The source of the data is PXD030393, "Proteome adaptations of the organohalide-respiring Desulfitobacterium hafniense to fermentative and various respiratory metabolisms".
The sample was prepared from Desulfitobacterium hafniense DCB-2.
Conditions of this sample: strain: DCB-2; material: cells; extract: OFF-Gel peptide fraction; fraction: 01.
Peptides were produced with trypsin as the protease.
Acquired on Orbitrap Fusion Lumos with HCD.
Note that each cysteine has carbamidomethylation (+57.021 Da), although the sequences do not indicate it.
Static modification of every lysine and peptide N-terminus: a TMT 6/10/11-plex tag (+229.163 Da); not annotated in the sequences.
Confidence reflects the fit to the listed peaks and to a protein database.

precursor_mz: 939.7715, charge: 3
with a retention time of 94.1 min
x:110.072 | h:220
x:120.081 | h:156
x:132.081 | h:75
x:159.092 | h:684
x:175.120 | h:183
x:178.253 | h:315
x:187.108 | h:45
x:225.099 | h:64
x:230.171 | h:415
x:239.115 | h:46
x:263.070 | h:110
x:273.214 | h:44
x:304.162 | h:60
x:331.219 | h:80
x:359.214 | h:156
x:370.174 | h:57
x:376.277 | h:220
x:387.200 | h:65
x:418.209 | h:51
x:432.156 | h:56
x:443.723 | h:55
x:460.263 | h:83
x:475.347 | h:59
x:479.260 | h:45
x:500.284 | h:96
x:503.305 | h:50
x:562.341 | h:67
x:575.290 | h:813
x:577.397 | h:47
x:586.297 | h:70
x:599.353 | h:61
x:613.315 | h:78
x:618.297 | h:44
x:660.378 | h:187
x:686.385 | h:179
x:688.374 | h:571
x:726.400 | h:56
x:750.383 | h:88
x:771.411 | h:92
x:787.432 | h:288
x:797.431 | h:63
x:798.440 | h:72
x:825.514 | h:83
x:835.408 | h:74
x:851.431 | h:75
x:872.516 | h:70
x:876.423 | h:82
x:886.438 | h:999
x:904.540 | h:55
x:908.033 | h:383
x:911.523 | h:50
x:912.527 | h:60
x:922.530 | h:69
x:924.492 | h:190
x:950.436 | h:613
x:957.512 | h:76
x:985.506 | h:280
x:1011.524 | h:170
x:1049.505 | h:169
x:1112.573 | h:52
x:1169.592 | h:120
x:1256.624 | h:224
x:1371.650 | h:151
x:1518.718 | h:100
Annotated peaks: b(6)-CH4SO at 886.438; b(3) at 575.290; W immonium at 159.092; b(6) at 950.436; b(4) at 688.374; cleaved tag at 230.171; y(7)-CH4SO at 787.432; b(7)-CH4SO at 985.506; y(12)-CH4SO at 1256.624; H immonium at 110.072; y(8)-CH4SO at 924.492; a(4) at 660.378; y(1) at 175.120; y(6)-CH4SO at 686.385; y(9)-CH4SO at 1011.524; b(7) at 1049.505; b(1) at 359.214; F immonium at 120.081; y(13)-CH4SO at 1371.650; y(11)-CH4SO at 1169.592; y(14)-CH4SO at 1518.718; y(4)-CH4SO at 500.284; b(5)-CH4SO at 771.411; y(6) at 750.383; b(2) at 460.263; a(1) at 331.219; y(7) at 851.431; b(5) at 835.408; y(3)-CH4SO at 387.200; y(5)-CH4SO at 599.353; y(2) at 304.162; y(10)-CH4SO at 1112.573
Matches:
#1 ETDIM[+15.9949]DVWFDSGTSHTSVLM[+15.9949]ER | 99%
Mods: oxidation on M5 and oxidation on M20
Formula: C117[13C]4H186N29[15N]O43S2
Error: +3.2 ppm
Intensity explained: 74%
Bonds covered: 11 of 21
Residues whose order the peaks leave open: W8-H15, S17-M20